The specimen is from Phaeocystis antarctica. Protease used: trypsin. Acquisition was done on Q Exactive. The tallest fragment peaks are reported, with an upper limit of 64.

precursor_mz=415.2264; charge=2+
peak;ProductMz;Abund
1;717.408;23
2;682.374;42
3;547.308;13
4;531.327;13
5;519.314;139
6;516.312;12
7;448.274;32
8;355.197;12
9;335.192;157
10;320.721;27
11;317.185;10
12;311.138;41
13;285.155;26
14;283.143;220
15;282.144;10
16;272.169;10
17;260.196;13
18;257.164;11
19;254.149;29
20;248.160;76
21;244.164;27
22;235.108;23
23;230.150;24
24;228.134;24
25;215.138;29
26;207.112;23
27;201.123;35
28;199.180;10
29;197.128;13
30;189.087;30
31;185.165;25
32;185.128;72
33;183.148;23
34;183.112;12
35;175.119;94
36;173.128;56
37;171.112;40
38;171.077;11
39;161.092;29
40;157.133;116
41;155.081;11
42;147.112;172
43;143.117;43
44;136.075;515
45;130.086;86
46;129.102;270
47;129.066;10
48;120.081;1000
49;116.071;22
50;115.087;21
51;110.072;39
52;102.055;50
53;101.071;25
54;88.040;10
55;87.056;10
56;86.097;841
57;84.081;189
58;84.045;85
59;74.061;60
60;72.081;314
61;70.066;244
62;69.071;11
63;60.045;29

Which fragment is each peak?
ion	m/z
y(1)	147.11
y(2)	248.16
y(3)	335.19
y(4)	448.27
y(5)	519.31
y(6)	682.37
b(2)	311.14
y(1)-H2O	129.10
y(1)-NH3	130.09
y(2)-H2O	230.15
y(3)-H2O	317.19
a(2)	283.14
int AI-CO	157.13
int ST-CO	161.09
int ST-H2O	171.08
int IS-CO	173.13
int IS-H2O	183.11
int AI	185.13
int ST	189.09
int IS	201.12
int YA-CO	207.11
int YA	235.11
Imm-S	60.05
Imm-T	74.06
Imm-K-NH3	84.08
Imm-L/I	86.10
Imm-F	120.08
Imm-Y	136.08

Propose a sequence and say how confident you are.
FYAISTK - 99%

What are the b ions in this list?
b2.